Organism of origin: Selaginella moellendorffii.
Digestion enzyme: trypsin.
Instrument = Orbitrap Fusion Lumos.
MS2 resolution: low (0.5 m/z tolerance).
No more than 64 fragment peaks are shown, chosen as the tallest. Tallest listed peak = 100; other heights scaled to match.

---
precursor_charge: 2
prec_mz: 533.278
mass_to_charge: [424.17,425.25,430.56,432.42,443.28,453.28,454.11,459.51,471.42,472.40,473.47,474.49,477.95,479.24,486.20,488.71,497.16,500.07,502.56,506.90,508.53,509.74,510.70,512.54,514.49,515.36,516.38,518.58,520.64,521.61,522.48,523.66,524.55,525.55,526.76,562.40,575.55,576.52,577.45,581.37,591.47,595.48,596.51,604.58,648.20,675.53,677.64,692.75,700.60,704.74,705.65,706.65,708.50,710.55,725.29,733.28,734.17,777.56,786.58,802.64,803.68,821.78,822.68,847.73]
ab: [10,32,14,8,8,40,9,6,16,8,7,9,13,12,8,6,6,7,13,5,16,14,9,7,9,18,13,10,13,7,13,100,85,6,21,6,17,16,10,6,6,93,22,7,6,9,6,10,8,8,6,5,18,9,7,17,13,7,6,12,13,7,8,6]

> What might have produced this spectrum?
EDLISFVDK (firm)

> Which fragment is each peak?
508.53: y4, 595.48: y5, 708.50: y6, 471.42: b4, 453.28: b4-H2O, 786.58: b7-H2O, 454.11: b4-H2O iso1, 596.51: y5 iso1

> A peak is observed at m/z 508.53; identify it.
Ion y4 is the peak at m/z 508.53: the last 4 residues (FVDK), charge 1+.